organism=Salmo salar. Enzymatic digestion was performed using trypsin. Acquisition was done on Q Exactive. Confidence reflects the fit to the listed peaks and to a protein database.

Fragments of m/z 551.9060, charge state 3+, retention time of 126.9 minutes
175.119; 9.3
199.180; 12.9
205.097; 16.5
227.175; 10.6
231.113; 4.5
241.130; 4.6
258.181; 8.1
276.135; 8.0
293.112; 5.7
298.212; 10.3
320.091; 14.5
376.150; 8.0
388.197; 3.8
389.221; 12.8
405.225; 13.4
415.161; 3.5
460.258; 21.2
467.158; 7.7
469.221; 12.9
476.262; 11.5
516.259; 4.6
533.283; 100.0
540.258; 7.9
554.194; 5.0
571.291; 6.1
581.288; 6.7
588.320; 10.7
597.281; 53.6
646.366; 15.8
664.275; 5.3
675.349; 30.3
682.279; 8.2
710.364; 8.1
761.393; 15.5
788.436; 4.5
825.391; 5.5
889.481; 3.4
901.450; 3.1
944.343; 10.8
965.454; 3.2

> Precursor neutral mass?
Multiplying (m/z − 1.00728) by 3 gives a neutral mass of 1652.696 Da.

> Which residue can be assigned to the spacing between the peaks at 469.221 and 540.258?
That is a gap of 71.037, so it matches alanine (A) (residue mass 71.037).

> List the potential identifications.
FGADSFGM[Oxidation]DLGAFM[Oxidation]R (confidence 99%)

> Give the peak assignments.
175.119 -> y1, 469.221 -> y3, 540.258 -> y4, 597.281 -> y5, 710.364 -> y6, 825.391 -> y7, 205.097 -> b2, 276.135 -> b3, 682.279 -> b7, 944.343 -> b9, 405.225 -> y3-CH4SO, 476.262 -> y4-CH4SO, 533.283 -> y5-CH4SO, 646.366 -> y6-CH4SO, 761.393 -> y7-CH4SO, 965.454 -> y9-CH4SO, 664.275 -> b7-H2O, 320.091 -> int GM[Oxidation]D, 376.150 -> int M[Oxidation]DL, 389.221 -> int LGAF, 467.158 -> int FGM[Oxidation]D

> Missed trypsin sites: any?
It has none.

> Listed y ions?
y1, y3, y4, y5, y6 and y7.

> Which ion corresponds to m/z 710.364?
The m/z 710.364 peak is y6, meaning the last 6 residues (LGAFMR), charge 1+.

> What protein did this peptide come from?
Fibrinogen alpha chain (LOC106578169, A0A1S3N9Y0), residues 453 to 467.